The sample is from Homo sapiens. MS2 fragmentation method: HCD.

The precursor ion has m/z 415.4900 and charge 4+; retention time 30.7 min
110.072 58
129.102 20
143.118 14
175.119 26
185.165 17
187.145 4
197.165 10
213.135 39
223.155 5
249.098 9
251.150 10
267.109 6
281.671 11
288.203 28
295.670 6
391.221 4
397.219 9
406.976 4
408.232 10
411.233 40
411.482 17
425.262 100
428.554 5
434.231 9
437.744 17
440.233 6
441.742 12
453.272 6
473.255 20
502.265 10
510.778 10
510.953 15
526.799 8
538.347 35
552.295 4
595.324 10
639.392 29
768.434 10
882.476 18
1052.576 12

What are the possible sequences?
KLVEHGLNETIHIR
Match confidence: 99%

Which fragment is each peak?
175.119 y1
288.203 y2
425.262 y3
213.135 y3++
538.347 y4
639.392 y5
768.434 y6
882.476 y7
441.742 y7++
1052.576 y9
526.799 y9++
595.324 y10++
397.219 y10+++
440.233 y11+++
473.255 y12+++
510.953 y13+++
510.778 b9++
408.232 y3-NH3
453.272 b4-NH3
295.670 b5-NH3++
437.744 b8-NH3++
502.265 b9-NH3++
552.295 b10-H2O++
411.233 parent-NH3++++
223.155 int IH-CO
249.098 int EH-H2O
251.150 int IH
267.109 int EH
110.072 immonium H
411.482 parent-NH3++++ isotope